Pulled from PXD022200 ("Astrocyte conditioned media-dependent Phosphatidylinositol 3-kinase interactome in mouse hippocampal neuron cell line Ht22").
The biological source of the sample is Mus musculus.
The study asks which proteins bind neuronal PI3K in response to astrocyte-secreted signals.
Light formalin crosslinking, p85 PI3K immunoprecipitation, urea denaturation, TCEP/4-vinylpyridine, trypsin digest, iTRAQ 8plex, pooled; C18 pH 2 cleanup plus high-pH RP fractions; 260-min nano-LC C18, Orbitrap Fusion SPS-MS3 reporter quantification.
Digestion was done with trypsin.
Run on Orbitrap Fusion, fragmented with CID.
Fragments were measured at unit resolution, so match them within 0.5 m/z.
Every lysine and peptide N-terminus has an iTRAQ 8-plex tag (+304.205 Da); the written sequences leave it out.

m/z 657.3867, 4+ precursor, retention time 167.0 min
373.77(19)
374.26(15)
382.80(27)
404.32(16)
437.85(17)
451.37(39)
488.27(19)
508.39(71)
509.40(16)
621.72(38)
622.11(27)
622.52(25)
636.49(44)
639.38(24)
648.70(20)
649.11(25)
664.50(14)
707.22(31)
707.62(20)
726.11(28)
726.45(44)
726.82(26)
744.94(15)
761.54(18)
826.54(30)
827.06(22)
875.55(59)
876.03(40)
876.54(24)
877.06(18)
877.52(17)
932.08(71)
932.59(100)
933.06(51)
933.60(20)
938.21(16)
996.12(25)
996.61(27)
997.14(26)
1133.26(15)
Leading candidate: VPFILTYDFIHVIQQGK - secure, 99%
Modifications: only the fixed ones
Chemical formula: C112[13C]14H196N28[15N]2O30
Calculated mass: 2625.5144 Da
Error: +1.3 ppm
Backbone bonds with an ion: 8 of 16
Protein: Phosphatidylinositol 4,5-bisphosphate 3-kinase catalytic subunit beta isoform (Pik3cb, Q8BTI9)
Species: Mus musculus
Precursor neutral mass: 2625.518 Da
Assigned peaks:
373.77(19) "unassigned"
374.26(15) "unassigned"
382.80(27) "y4++"
404.32(16) "b1"
437.85(17) "unassigned"
451.37(39) "y1"
488.27(19) "unassigned"
508.39(71) "y2"
509.40(16) "y2 iso1"
621.72(38) "unassigned"
622.11(27) "unassigned"
622.52(25) "unassigned"
636.49(44) "y3"
639.38(24) "unassigned"
648.70(20) "unassigned"
649.11(25) "unassigned"
664.50(14) "unassigned"
707.22(31) "unassigned"
707.62(20) "unassigned"
726.11(28) "unassigned"
726.45(44) "unassigned"
726.82(26) "unassigned"
744.94(15) "y10++"
761.54(18) "b4"
826.54(30) "unassigned"
827.06(22) "unassigned"
875.55(59) "b12++"
876.03(40) "unassigned"
876.54(24) "unassigned"
877.06(18) "unassigned"
877.52(17) "unassigned"
932.08(71) "b13++"
932.59(100) "unassigned"
933.06(51) "unassigned"
933.60(20) "unassigned"
938.21(16) "unassigned"
996.12(25) "b14++"
996.61(27) "unassigned"
997.14(26) "unassigned"
1133.26(15) "unassigned"